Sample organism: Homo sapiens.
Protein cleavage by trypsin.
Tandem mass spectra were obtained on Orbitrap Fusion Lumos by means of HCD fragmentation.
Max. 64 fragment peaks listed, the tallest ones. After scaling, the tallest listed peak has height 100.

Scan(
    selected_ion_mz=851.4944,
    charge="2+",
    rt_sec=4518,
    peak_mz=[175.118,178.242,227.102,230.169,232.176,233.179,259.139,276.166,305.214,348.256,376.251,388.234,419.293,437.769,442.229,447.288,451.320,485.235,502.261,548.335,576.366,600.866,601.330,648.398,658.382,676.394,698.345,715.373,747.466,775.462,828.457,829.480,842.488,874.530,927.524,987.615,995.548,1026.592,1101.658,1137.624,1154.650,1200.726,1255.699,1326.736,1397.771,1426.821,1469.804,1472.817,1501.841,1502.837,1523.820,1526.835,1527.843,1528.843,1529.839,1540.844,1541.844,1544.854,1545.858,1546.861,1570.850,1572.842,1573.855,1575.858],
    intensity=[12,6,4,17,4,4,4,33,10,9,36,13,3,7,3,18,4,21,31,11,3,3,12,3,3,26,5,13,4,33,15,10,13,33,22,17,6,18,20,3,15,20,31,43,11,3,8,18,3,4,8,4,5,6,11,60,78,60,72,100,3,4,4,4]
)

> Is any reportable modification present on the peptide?
Yes, modified as follows: a TMTpro tag on the N-terminus.

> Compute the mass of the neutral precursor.
Neutral mass: 1700.974 Da; formula: (m/z − 1.00728) × 2.

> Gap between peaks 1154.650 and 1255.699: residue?
Spacing 101.049 -> threonine (T), residue mass 101.048.

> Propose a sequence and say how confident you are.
{"(+304.21)-AATQVVLNVPETR": 0.99}

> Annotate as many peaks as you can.
175.12 y1+; 276.17 y2+; 502.26 y4+; 601.33 y5+; 715.37 y6+; 828.46 y7+; 927.52 y8+; 1026.59 y9+; 1154.65 y10+; 1255.70 y11+; 1326.74 y12+; 376.25 b1+; 447.29 b2+; 548.34 b3+; 676.39 b4+; 775.46 b5+; 874.53 b6+; 987.62 b7+; 1101.66 b8+; 1200.73 b9+; 1426.82 b11+; 259.14 y2-NH3+; 485.24 y4-NH3+; 698.35 y6-NH3+; 1137.62 y10-NH3+; 658.38 b4-H2O+; 348.26 a1+; 419.29 a2+; 648.40 a4+; 747.47 a5+; 842.49 precursor-H2O++; 227.10 internal PE; 305.21 intact tag